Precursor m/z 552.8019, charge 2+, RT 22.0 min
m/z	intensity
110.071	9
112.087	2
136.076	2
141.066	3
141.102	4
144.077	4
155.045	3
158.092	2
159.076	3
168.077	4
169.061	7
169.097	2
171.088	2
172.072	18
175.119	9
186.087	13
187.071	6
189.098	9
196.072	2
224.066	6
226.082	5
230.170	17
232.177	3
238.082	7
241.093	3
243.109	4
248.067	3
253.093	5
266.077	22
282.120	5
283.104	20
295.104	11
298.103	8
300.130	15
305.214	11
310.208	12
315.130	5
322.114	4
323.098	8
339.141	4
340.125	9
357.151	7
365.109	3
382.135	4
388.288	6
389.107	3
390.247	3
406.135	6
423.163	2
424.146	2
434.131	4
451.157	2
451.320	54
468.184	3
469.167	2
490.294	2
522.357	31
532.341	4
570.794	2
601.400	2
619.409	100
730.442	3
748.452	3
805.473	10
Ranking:
1) NGQGEPAK(tmtpro)	99%
Mods: a TMTpro tag on K8; Formula: C40[13C]7H78N12[15N]2O16; Calculated monoisotopic mass: 1103.5896 Da; Precursor error: -0.3 ppm; Share of listed intensity explained: 63%; Backbone bonds with an ion: 6 of 7; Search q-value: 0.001; From protein: Peptidyl-prolyl cis-trans isomerase NIMA-interacting 1 (Pin1, Q9QUR7); Order not shown by the fragments: N1-G2
Labelled peaks: 619.409 [y3], 451.320 [y1], 522.357 [y2], 283.104 [b3-17], 172.072 [b2], 300.130 [b3], 186.087 [internal GQ], 305.214 [cleaved tag], 805.473 [y5], 340.125 [b4-17], 357.151 [b4], 169.061 [internal GE-18], 187.071 [internal GE], 282.120 [b3-18], 315.130 [internal QGE], 339.141 [b4-18], 141.102 [internal PA-28], 144.077 [a2], 243.109 [internal GQG], 155.045 [b2-17], 159.076 [internal GE-28], 468.184 [b5-18], 748.452 [y4], 730.442 [y4-18], 169.097 [internal PA], 469.167 [b5-17], 601.400 [y3-18], 158.092 [internal GQ-28]

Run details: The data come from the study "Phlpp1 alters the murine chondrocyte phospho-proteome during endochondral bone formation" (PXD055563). organism=Mus musculus. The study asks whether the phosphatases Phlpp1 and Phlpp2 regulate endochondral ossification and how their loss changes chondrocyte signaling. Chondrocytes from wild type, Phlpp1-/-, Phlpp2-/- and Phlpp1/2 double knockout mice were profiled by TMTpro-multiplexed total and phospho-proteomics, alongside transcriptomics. Experimental condition: material: chondrocytes; extract: total protein (unenriched); fraction: 08. Digestion protease: trypsin. The instrument used was Orbitrap Fusion Lumos.